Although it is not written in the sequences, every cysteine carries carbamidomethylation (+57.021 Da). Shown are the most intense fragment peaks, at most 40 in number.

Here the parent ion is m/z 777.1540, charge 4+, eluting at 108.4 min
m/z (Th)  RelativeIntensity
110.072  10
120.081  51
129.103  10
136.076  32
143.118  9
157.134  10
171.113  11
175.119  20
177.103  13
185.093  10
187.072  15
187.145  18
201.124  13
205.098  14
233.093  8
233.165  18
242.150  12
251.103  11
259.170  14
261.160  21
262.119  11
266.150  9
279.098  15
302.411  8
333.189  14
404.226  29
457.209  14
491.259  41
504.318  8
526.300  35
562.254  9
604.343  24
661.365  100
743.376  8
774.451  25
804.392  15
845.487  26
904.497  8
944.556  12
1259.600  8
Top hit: YDPSVK(gg)PPFDIGFEGIGEVVALGLSASAR
How sure: strong, 90%
Modifications: a diglycine remnant of ubiquitin on K6
Formula: C141H217N35O44
Precursor error: +1.6 ppm
Explained intensity: 77%
Cleavages seen: 12 of 28
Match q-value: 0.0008
Source protein: Prostaglandin reductase 3 (PTGR3, Q8N4Q0)
Residues: 86-114
Taxon: Homo sapiens
Observed mass: 3104.587 Da
Annotation: 175.119 (y1), 333.189 (y3), 404.226 (y4), 491.259 (y5), 604.343 (y6), 661.365 (y7), 774.451 (y8), 845.487 (y9), 944.556 (y10), 279.098 (b2), 562.254 (b5), 804.392 (b6), 251.103 (a2), 143.118 (internal-IG-CO), 171.113 (internal-IG), 177.103 (internal-GF-CO), 185.093 (internal-PS), 187.072 (internal-EG), 201.124 (internal-LS), 205.098 (internal-GF), 242.150 (internal-ALG), 457.209 (internal-PPFD), 526.300 (internal-PSVK(gg)), 120.081 (imm F), 136.076 (imm Y)

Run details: Organism(s): Homo sapiens. Sample conditions: strain: U2OS; material: cells; treatment: MG132 (proteasome inhibitor); dose: 10 µM; time: 4 h; medium: DMEM with 10% fetal bovine serum; extract: diGly (K-ε-GG) antibody enrichment; fraction: pool P2. Proteins were digested with trypsin. The instrument in this experiment was Q Exactive; ions were fragmented by HCD.